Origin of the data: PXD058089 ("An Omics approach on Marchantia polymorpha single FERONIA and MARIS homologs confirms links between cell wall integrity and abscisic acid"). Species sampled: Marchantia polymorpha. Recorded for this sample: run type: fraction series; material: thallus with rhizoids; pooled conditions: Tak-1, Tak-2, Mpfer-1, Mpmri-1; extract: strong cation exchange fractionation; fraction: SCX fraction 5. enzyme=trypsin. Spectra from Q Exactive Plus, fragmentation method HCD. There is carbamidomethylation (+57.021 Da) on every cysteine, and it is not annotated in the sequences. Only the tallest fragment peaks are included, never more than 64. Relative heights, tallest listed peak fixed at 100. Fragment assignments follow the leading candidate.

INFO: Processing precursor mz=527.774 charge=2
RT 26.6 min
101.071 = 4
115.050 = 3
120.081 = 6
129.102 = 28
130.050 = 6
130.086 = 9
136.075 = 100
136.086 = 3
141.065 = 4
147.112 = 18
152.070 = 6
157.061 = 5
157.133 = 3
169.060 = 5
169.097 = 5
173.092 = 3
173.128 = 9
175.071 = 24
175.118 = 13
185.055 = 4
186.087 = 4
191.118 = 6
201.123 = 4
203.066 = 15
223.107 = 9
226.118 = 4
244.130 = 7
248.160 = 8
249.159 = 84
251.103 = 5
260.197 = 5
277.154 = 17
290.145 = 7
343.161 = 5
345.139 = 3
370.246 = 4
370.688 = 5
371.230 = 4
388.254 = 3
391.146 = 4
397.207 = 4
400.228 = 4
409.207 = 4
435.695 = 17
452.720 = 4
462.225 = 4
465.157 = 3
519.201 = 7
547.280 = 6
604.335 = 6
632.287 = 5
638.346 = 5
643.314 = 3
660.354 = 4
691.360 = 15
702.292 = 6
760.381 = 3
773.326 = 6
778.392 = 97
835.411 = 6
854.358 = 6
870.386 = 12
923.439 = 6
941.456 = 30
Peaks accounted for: 147.11 -> y1 +K, 260.20 -> y2 +I, 388.25 -> y3 +Q, 691.36 -> y6 +SSE, 778.39 -> y7 +S, 941.46 -> y8 +Y, 277.15 -> b2 +IY, 129.10 -> y1-H2O, 130.09 -> y1-NH3, 370.25 -> y3-H2O, 371.23 -> y3-NH3, 760.38 -> y7-H2O, 923.44 -> y8-H2O, 462.23 -> y8-H2O++, 249.16 -> a2, 157.06 -> internal SS-H2O, 175.07 -> internal SS, 223.11 -> internal YS-CO, 251.10 -> internal YS, 345.14 -> internal SEQ, 391.15 -> internal SSSE, 101.07 -> Imm-Q, 136.08 -> Imm-Y
Matches:
* IYSSSEQIK - 99%
PTMs: none
Chemical formula: C46H75N11O17
Monoisotopic mass: 1053.5342 Da
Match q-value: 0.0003
Protein match: Uncharacterized protein (AXG93_4805s1070, A0A176VI45)
Protein positions: 1865-1873
Taxon: Marchantia polymorpha
Measured neutral mass: 1053.533 Da